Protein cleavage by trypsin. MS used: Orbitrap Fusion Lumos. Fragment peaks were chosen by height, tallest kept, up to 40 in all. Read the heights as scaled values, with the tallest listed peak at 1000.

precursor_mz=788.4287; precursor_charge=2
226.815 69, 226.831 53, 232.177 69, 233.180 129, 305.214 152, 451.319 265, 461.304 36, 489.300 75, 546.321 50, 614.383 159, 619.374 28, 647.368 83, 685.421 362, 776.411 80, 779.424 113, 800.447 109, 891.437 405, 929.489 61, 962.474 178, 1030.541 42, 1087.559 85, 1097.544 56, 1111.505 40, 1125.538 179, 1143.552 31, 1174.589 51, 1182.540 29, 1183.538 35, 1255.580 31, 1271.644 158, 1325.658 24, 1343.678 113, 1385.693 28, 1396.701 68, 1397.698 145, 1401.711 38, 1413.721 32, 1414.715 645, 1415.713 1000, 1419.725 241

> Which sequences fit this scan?
[TMTpro]-PSGTEDAYK[TMTpro] [99%]

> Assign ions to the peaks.
y1 451.319 | y2 614.383 | y3 685.421 | y4 800.447 | y5 929.489 | y6 1030.541 | y7 1087.559 | y8 1174.589 | b2 489.300 | b3 546.321 | b4 647.368 | b5 776.411 | b6 891.437 | b7 962.474 | b8 1125.538 | a2 461.304 | a4 619.374 | a8 1097.544 | parent-H2O 2+ 779.424 | whole tag 305.214